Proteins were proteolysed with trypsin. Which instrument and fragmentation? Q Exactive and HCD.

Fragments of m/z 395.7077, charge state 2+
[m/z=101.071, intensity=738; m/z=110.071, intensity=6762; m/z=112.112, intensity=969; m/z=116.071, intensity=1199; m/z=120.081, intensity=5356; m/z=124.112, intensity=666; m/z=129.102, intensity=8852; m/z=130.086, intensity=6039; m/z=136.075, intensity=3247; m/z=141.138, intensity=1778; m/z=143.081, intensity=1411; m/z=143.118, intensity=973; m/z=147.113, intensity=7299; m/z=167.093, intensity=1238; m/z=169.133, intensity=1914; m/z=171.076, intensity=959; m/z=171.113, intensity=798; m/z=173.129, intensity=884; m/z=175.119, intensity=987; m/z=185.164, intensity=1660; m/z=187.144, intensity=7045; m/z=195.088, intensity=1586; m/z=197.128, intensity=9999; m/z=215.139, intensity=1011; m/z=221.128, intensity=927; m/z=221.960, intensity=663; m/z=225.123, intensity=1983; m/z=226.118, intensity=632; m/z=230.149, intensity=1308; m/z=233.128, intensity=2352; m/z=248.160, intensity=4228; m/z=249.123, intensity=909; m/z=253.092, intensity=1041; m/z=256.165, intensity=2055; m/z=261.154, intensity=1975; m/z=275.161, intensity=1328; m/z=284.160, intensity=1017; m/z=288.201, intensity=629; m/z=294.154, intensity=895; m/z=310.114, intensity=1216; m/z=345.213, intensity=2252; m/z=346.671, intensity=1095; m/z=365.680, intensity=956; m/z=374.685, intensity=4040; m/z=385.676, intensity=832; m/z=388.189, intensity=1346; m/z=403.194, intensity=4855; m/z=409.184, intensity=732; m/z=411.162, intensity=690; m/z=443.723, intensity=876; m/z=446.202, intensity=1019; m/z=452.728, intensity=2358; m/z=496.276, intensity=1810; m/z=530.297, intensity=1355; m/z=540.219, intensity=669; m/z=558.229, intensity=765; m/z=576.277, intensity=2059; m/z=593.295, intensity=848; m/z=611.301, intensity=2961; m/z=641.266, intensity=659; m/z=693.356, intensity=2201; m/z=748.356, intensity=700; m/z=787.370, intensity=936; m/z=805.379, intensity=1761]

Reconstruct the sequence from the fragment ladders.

The neutral mass calculated from the precursor m/z 395.7077 and charge 2+ is 789.401 Da.

The y-ion series, read from the C-terminus, with a start of 19.018 (water plus a proton):
y1 147.113: +128.095 = K
y2 248.160: +101.047 = T
y3 345.213: +97.053 = P
y5 530.297: +185.084 = a gap (could be A + N, or G + Q, in either order)
y6 693.356: +163.059 = Y
Delta (MH+ - last y): 97.05 = P

From these steps alone: PY[gap 185.084]PTK.

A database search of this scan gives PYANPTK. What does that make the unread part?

AN weighs 185.080, for the gap of 185.084.
Its calculated mass is 789.402 Da, and the precursor gives 789.401.

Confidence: 98%
What each peak is: y_1+ at 147.11, y_2+ at 248.16, y_3+ at 345.21, y_5+ at 530.30, y_6+ at 693.36, b_4+ at 446.20, y_1-H2O+ at 129.10, y_1-NH3+ at 130.09, y_2-H2O+ at 230.15, y_4-H2O++ at 221.13, a_2+ at 233.13, Y immonium at 136.08